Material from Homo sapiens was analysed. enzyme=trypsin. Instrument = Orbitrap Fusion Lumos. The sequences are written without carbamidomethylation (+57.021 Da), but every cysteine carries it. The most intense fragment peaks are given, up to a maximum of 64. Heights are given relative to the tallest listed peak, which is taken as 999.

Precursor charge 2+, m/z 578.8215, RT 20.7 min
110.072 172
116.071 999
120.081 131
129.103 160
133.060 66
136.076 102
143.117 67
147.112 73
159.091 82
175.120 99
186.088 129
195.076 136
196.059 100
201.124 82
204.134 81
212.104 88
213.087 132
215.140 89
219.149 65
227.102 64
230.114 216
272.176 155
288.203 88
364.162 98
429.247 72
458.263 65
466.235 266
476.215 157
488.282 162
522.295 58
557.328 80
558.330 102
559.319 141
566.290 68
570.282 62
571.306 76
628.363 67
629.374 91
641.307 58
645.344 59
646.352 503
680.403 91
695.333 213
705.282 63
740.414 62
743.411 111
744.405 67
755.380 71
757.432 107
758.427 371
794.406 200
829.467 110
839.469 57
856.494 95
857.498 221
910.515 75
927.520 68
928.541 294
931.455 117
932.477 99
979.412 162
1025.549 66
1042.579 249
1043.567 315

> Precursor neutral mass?
In daltons, 1155.628, from (m/z − 1.00728) × 2.

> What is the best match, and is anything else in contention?
WIKDTIVANP
Match confidence: confident
Next best: -

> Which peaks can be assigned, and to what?
mz,ion
116.071,y1
159.091,Imm-W
212.104,y2-18
213.087,y2-17
230.114,y2
272.176,a2
429.247,y8^2
458.263,internal IKDT
757.432,b6
839.469,b7-17
856.494,b7
910.515,b8-17
927.520,b8

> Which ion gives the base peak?
The ion observed at m/z 116.071 is y1. It represents the last residue (P), charge 1+.